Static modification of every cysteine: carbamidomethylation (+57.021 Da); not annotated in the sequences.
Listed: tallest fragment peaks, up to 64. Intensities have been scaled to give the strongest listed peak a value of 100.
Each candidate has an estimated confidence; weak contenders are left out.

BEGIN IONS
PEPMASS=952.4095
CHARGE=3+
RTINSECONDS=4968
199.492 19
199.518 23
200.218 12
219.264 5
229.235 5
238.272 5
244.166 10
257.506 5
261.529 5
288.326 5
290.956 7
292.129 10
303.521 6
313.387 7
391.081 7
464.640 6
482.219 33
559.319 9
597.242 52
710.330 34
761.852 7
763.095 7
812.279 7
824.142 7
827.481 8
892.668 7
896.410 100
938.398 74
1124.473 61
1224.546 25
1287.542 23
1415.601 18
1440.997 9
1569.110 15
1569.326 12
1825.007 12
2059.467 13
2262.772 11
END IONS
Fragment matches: 482.22 y3, 597.24 y4, 710.33 y5, 896.41 y6, 1224.55 y9, 938.40 b8, 1124.47 b9, 1287.54 b10, 1415.60 b11, 292.13 int YQ
Best match: [+42.0106]-SAFGDRFDWYQSEDNVWIDCFR - 0.90
Mods: acetylation on the N-terminus; Molecular formula: C129H171N33O40S; Calculated monoisotopic mass: 2854.2082 Da; Precursor error: -0.5 ppm; Matched intensity: 63%; Cleavages seen: 9 of 21; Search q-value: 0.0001; Neutral mass: 2854.207 Da; Order not shown by the fragments: S1-D8, S12-E13, D14-V16, C20-R22

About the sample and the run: Organism of origin: Schistosoma mansoni. Recorded for this sample: material: esophageal fragment; time: adult, 45 days after mouse infection. The protein sample was treated with trypsin for digestion.